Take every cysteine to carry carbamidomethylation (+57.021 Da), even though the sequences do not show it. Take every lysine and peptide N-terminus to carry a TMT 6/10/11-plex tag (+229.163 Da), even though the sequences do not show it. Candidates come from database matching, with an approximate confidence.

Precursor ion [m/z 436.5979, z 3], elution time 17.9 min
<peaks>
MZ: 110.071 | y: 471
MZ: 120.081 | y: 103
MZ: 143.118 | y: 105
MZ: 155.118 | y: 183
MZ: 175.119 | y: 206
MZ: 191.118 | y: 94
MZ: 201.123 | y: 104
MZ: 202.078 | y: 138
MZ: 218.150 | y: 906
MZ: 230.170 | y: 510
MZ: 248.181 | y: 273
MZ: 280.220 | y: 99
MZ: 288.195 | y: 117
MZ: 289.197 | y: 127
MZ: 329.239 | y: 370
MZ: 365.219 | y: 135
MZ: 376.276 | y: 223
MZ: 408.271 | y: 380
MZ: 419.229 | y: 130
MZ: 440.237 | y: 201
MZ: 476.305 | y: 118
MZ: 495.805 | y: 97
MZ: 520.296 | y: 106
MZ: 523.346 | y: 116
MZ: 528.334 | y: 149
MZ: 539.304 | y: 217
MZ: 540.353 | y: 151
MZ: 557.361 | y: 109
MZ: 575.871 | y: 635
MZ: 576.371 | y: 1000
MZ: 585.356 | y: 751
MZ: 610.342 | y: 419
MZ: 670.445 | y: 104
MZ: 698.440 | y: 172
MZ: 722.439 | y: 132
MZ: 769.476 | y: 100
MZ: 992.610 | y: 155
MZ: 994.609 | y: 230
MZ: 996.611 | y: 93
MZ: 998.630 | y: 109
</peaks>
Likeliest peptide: ALGGGIAVQHR 0.99
Precursor error: +3.5 ppm
Share of listed intensity explained: 36%
Source protein: Amidohydrolase (EU348_06730, A0A411DKM5)
Position in protein: 413-423
Assigned peaks:
- 175.12: y1
- 440.24: y3
- 539.30: y4
- 610.34: y5
- 528.33: b4
- 585.36: b5
- 698.44: b6
- 769.48: b7
- 996.61: b9
- 557.36: a5
- 670.45: a6
- 110.07: imm(H)
- 230.17: tag ion

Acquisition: The sample derives from Chryseobacterium sp. P567. Experimental condition: strain: WX1; material: cells; time: 24 h; medium: doxycycline degradation medium. Peptides were produced with trypsin as the protease. Run on Orbitrap Exploris 480, fragmented with HCD.